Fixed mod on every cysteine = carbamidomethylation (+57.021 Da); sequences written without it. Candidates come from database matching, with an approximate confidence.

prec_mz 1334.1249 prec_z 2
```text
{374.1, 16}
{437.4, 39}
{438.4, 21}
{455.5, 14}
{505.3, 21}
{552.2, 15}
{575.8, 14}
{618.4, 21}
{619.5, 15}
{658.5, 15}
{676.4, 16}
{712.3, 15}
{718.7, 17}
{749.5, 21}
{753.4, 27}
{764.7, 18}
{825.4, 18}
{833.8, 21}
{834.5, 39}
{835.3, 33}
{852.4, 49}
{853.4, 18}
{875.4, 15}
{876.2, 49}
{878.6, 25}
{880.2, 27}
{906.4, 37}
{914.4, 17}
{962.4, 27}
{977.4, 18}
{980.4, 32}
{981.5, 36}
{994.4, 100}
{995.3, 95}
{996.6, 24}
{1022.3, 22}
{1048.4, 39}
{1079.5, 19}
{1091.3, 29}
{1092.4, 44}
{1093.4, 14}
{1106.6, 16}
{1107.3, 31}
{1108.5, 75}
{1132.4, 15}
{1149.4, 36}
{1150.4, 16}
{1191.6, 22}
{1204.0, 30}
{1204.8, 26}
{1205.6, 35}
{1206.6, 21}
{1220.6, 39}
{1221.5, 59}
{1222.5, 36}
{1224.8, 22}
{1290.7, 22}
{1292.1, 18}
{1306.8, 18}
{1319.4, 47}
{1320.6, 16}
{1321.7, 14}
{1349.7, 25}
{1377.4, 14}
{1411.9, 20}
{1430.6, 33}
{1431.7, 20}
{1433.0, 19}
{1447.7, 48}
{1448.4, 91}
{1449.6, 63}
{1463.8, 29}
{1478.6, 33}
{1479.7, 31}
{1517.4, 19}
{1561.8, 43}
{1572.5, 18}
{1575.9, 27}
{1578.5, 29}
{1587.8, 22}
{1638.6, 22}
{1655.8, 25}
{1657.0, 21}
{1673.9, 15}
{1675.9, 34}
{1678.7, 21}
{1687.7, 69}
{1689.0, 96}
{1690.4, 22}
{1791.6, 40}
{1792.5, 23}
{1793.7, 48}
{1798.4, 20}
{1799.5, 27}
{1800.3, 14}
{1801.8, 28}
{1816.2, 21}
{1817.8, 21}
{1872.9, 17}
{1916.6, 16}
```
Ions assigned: 505.3 y5; 834.5 y8 +SEI; 994.4 y9 +C; 1107.3 y10 +L; 1319.4 y12 +VL; 1447.7 y13 +Q; 1575.9 y15 +GA; 1791.6 y17 +DT; 876.2 b8; 1092.4 b10 +DT; 1149.4 b11 +G; 1673.9 b16; 977.4 y9-17; 1655.8 b16-18; 618.4 y6 or b6; 1220.6 y11 or b12; 1093.4 b10+i; 1150.4 b11+i; 1320.6 y12+i; 1657.0 b16-18+i; 1792.5 y17+i
Rank 1: AAAWFAEEDTGAQVLLCSEIGSEGR (90%)
Modifications: only the fixed ones
Calculated mass: 2666.2282 Da
Bonds covered: 9 of 24
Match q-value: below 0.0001
Protein's organism: Escherichia coli
Order not shown by the fragments: A1-E8, D9-T10, V14-L15, S18-I20, G21-R25

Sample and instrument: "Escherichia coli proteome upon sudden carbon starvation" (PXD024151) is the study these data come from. The sample is from Escherichia coli. The study compares the proteome of Escherichia coli in exponential growth in LB with cells that were suddenly shifted to carbon-free M9 salts for 4 hours. Each condition has two biological replicates, analysed label-free. Proteolytic enzyme: trypsin. Fragmentation: CID; instrument: LTQ Orbitrap Elite. Fragments were measured at unit resolution, so match them within 0.5 m/z.